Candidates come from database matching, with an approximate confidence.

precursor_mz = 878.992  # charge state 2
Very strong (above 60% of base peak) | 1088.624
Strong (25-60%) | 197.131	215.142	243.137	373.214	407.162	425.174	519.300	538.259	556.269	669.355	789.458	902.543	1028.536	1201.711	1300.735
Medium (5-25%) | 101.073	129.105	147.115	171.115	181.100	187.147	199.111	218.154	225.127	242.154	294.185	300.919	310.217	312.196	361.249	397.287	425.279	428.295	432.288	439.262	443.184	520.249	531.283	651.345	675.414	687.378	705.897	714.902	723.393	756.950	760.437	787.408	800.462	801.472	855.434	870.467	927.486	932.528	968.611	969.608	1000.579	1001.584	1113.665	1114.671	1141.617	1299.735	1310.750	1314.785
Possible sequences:
1. EDPTLLWINSGVATLK [very strong]
Elemental formula: C80H129N19O25; Theoretical neutral mass: 1755.9407 Da
Fragment assignments:
ion	m/z
y10+	1088.624
y11+	1201.711
y9+	902.543
y8+	789.458
b5+	556.269
b6+	669.355
b5-H2O+	538.259
b4-H2O+	425.174
int. PTL	312.196
y1+	147.115
int. PTL-H2O	294.185
y4+	432.288
int. PTLL	425.279
y7+	675.414
y12+	1314.785
b7+	855.434
y14++	756.950
y1-H2O+	129.105
b6-H2O+	651.345
b4+	443.184
y3+	361.249

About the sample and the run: Conditions of this sample: material: bacterial cells; medium: meat simulation medium; time: exponential growth phase. The sample was digested using trypsin. Recorded with HCD fragmentation (instrument: Q Exactive HF-X).